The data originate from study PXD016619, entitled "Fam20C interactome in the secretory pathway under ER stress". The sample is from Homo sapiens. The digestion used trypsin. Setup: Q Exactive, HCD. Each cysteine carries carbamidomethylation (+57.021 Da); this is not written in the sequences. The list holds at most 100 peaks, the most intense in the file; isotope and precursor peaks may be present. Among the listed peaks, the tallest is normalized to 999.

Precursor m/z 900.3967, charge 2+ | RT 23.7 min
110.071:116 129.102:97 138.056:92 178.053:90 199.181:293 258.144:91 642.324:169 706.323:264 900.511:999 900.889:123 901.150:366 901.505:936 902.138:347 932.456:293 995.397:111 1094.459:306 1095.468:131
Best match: GTCEQGPHQVPWM(+15.99)EK
Match confidence: tentative, 60%
Measured neutral mass: 1798.779 Da
Marked peaks: [(706.323, "y5"), (995.397, "b9"), (1094.459, "b10 +V"), (129.102, "y1-H2O"), (258.144, "y2-H2O"), (642.324, "y5-CH4SO"), (110.071, "imm. H"), (1095.468, "b10 isotope")]